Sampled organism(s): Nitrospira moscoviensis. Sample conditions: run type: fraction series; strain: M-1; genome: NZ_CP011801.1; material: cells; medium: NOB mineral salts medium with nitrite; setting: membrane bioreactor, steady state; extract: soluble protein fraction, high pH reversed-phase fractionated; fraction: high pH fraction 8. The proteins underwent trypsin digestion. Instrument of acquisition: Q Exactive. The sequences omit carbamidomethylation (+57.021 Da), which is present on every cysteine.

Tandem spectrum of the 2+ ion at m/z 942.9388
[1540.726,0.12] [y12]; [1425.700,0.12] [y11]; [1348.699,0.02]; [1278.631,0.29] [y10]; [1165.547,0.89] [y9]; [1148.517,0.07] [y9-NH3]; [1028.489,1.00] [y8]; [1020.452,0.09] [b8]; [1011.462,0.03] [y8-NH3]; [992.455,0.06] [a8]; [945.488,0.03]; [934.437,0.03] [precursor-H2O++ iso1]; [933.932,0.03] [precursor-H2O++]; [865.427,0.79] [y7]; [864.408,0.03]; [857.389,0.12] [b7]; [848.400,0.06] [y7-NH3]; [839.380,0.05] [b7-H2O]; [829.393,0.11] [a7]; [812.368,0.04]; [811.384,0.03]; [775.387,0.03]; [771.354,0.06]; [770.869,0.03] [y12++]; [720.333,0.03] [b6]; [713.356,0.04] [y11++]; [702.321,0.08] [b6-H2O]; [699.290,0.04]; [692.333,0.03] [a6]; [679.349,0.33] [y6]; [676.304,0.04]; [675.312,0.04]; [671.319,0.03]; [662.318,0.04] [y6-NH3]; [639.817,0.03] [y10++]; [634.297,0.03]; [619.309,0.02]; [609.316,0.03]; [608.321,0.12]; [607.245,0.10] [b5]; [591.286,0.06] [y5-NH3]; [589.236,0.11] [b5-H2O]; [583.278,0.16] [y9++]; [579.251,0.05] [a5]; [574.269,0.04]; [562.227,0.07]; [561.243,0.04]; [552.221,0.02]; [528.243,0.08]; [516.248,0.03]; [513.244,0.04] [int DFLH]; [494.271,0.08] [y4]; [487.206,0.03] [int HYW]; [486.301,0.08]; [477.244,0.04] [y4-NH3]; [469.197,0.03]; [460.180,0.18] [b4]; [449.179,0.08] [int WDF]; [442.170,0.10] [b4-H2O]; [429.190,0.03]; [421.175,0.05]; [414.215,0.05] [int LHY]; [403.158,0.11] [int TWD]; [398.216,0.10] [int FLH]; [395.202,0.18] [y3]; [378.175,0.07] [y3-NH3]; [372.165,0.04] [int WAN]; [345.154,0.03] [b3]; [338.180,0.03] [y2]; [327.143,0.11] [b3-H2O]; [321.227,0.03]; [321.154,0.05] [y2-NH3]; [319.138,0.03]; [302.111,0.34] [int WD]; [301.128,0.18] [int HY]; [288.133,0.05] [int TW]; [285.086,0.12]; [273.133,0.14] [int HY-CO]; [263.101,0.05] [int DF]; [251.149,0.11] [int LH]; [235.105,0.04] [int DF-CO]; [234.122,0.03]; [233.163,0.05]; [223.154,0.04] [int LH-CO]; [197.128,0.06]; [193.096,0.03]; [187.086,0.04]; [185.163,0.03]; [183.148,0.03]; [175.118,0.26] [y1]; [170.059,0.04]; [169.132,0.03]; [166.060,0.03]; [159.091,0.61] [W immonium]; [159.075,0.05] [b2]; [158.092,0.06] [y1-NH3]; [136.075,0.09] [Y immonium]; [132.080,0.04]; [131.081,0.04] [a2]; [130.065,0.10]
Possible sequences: {"GTWDFLHYWANVGYR": 0.99}
Cleavages seen: 12 of 14
From protein: Uncharacterized protein (NITMOv2_1266, A0A0K2G9Z6)
Taxon: Nitrospira moscoviensis
Residues whose order the peaks leave open: G1-T2, A10-N11